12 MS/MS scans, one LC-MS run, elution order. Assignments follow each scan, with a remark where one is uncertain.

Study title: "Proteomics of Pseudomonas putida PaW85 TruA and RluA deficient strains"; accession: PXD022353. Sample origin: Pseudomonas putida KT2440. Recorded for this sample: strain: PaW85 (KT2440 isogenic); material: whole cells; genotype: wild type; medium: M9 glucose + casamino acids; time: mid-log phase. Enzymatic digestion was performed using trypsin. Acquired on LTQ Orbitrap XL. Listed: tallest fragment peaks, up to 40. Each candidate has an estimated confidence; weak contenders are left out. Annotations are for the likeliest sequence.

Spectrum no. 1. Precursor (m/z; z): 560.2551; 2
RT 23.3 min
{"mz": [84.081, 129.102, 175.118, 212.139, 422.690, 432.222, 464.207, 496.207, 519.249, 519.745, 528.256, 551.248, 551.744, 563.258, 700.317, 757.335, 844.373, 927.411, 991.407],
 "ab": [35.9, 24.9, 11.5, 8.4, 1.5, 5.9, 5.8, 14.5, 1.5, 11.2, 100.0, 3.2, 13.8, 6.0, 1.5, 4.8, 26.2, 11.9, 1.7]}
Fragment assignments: y1 175.118, y4 432.222, y5 563.258, y6 700.317, y7 757.335, y8 844.373, y8^2 422.690, y9 991.407, y9^2 496.207, y9-CH4SO 927.411, y9-CH4SO^2 464.207, b2-CH4SO 212.139, precursor-CH4SO^2 528.256, precursor-H2O^2 551.248, precursor-NH3^2 551.744, imm(K-NH3) 84.081
Potential peptides: {"KM[Oxidation]SGHMGAER": 0.99}
Modifications: oxidation on M2 | Bond coverage: 7 of 9 | Residues whose order the peaks leave open: G7-E9

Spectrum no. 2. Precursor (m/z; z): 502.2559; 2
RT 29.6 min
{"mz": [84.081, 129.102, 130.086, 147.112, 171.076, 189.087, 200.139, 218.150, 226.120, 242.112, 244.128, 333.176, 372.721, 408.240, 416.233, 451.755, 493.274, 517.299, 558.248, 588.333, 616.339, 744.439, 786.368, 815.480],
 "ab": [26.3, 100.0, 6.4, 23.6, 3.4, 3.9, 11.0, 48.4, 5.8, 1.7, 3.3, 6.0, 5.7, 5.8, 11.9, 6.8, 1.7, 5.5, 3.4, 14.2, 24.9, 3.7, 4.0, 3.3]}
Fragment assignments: y1 147.112, y2 218.150, y3 333.176, y5 517.299, y6 588.333, y8^2 416.233, b6 558.248, b8 786.368, y1-H2O 129.102, y1-NH3 130.086, y2-H2O 200.139, imm(K-NH3) 84.081
Potential peptides: {"GDDKAAIDAK": 0.99}
Modifications: none | Bond coverage: 7 of 9 | Residues whose order the peaks leave open: G1-D2, D3-K4

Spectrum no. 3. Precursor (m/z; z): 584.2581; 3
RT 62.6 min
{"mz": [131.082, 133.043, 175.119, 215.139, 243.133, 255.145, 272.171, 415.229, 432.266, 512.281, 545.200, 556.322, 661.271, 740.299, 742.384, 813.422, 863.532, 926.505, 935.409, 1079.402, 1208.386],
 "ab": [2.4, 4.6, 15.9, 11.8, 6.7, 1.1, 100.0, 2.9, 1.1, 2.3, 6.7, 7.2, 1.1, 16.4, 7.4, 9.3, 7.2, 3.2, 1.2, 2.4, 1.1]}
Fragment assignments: y1 175.119, y2 272.171, b8 935.409, b12^2 740.299, y2-NH3 255.145, a2 131.082, IE-CO internal 215.139, IE internal 243.133, HYED internal 545.200
Potential peptides: {"SAIEHEMHHYEDPR": 0.60}

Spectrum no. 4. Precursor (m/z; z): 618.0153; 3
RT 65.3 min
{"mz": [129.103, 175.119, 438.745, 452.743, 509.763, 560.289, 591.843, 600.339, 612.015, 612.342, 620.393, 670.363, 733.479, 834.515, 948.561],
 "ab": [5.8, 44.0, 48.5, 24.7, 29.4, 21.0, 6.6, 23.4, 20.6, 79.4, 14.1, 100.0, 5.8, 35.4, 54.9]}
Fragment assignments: y1 175.119, y5 620.393, y6 733.479, y7 834.515, y8 948.561, y10^2 591.843, b6 670.363, b8^2 452.743, b9^2 509.763, b10^2 560.289, precursor-H2O^3 612.015, precursor-NH3^3 612.342
Potential peptides: {"RQAVTNPHNTLFAVKR": 0.90}
Modifications: none | Bond coverage: 6 of 15 | Residues whose order the peaks leave open: R1-N6, P7-H8, F12-K15

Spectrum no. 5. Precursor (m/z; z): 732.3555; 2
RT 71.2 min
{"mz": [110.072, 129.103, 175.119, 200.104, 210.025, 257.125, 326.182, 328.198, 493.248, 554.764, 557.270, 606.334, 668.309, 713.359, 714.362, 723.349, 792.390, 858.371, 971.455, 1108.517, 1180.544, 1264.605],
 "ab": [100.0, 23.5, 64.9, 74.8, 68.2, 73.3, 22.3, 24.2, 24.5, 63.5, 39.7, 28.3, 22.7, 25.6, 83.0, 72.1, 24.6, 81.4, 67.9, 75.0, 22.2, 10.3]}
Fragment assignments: y5 557.270, y7 858.371, y8 971.455, y9 1108.517, y9^2 554.764, y11 1264.605, b2 200.104, b3 257.125, b5 493.248, b6 606.334, b11 1180.544, y1-H2O 129.103, precursor-H2O^2 723.349, imm(H) 110.072
Potential peptides: {"AQGVHLWDSEGHK": 0.99}
Modifications: none | Bond coverage: 7 of 12 | Residues whose order the peaks leave open: A1-Q2, W7-D8, S9-G11, H12-K13

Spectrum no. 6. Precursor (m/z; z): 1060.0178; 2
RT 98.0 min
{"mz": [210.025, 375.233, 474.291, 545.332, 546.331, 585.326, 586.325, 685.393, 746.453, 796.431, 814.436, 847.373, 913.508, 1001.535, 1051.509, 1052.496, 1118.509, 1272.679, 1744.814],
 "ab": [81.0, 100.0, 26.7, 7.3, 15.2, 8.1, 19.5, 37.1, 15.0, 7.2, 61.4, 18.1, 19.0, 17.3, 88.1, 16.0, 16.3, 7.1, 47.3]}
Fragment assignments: y3 375.233, y9 1001.535, y11 1272.679, b7 847.373, b9 1118.509, b15 1744.814, precursor-NH3^2 1051.509
Potential peptides: {"[Gln->pyro-Glu]-QNLQHQDRDAQQIADISR": 0.60}

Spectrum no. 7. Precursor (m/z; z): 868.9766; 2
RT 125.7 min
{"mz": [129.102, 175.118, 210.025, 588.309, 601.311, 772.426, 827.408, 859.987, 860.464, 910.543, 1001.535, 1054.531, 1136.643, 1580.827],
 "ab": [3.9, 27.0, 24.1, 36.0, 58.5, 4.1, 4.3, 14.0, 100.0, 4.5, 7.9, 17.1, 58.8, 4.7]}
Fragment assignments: y1 175.118, y9 910.543, y11 1136.643, y15 1580.827, b5 601.311, b7 827.408, b9 1054.531, precursor-NH3^2 860.464
Potential peptides: {"RLMAEPEVQPIGLGAR": 0.90}
Modifications: none | Bond coverage: 5 of 15 | Residues whose order the peaks leave open: L2-E5, P6-E7, V8-Q9, P10-A15

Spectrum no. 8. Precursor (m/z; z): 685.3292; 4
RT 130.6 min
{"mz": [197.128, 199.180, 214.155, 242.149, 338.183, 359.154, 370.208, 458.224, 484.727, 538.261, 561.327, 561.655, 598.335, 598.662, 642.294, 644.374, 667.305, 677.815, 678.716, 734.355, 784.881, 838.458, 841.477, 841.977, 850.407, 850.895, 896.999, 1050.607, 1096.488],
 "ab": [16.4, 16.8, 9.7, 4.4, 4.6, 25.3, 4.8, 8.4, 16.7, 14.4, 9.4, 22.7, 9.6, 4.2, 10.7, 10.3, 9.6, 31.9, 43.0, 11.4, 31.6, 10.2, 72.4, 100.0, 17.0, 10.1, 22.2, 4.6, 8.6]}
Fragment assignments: y8^2 484.727, y11^2 642.294, y12^2 677.815, y13^2 734.355, y14^2 784.881, y15^2 850.407, b3 359.154, b4 458.224
Potential peptides: {"TEQVPVEANAMTLATVDGEGRPHC[Carbamidomethyl]R": 0.90}
Modifications: carbamidomethylation on C24 | Bond coverage: 8 of 24 | Residues whose order the peaks leave open: T1-Q3, P5-A10, T15-D17, G18-R25

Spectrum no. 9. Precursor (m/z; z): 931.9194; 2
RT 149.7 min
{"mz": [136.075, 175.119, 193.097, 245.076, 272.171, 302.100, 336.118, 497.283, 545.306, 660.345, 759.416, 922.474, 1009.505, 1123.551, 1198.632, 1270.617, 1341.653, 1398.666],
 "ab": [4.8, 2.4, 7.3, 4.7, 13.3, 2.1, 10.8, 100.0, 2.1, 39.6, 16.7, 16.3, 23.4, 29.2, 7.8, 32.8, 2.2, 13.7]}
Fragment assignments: y1 175.119, y2 272.171, y5 497.283, y6 660.345, y7 759.416, y8 922.474, y9 1009.505, y10 1123.551, y11 1270.617, y12 1341.653, y13 1398.666, b3 336.118, a2 193.097, DE internal 245.076, DEG internal 302.100, imm(Y) 136.075
Potential peptides: {"GYDEGAFNSYVYPGAPR": 0.99}
Modifications: none | Bond coverage: 12 of 16 | Residues whose order the peaks leave open: G1-D3, P13-A15

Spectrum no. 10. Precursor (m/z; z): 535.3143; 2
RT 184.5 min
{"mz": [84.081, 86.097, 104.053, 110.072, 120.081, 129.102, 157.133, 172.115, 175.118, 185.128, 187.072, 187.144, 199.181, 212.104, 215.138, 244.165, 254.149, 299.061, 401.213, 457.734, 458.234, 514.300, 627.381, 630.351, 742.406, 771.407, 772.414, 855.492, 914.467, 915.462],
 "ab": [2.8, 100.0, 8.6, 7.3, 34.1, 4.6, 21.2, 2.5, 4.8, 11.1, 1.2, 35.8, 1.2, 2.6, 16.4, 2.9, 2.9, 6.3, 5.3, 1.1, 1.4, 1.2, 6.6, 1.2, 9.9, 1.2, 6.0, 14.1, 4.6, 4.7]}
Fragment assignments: y1 175.118, y3 401.213, y4 514.300, y5 627.381, y6 742.406, y7 855.492, b2 215.138, a2 187.144, imm(L/I) 86.097
Potential peptides: {"TLLDLLPER": 0.99}
Modifications: none | Bond coverage: 6 of 8 | Residues whose order the peaks leave open: T1-L2, P7-E8

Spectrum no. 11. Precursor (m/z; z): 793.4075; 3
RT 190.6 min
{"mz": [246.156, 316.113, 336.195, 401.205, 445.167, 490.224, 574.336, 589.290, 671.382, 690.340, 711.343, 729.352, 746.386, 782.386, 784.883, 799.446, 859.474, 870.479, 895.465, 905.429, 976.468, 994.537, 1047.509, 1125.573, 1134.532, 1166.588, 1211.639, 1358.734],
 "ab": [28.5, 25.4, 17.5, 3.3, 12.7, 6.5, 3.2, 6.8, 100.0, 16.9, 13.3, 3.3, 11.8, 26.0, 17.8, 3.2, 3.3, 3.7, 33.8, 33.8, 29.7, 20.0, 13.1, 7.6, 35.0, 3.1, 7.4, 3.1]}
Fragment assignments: y2 246.156, y4 490.224, y5 589.290, y6 690.340, y8 905.429, y9 976.468, y10 1047.509, y11 1134.532, y22^2 1125.573, b7 746.386, b8 859.474, b7-NH3 729.352, EDA internal 316.113
Potential peptides: {"QLYGGQVLGQSLSAASQTVEDAR": 0.90}
Modifications: none | Bond coverage: 11 of 22 | Residues whose order the peaks leave open: L2-V7, G9-L12, S16-Q17, E20-D21, A22-R23
Likely interfering peptide: QADFMVIAGTC[Carbamidomethyl]FVK (2+, m/z 793.89): y6 711.343, y7 782.386, y8 895.465, y9 994.537

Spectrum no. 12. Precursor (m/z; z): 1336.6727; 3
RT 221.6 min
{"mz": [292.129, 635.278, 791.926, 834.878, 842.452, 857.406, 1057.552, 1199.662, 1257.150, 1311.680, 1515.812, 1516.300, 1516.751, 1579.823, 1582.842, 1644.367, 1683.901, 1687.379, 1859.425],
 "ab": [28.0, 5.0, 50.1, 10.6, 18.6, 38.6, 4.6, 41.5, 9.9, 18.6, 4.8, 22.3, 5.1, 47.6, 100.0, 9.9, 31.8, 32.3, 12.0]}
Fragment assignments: y12 1199.662, y16 1582.842, y16^2 791.926, y17 1683.901, y17^2 842.452, y21^2 1057.552, y29^2 1515.812, y31^2 1579.823, y33^2 1687.379, b2 292.129, b5 635.278
Potential peptides: {"YQTNQSQGASQLYQALIETSLTPTGQPDATKVAELAGK": 0.60}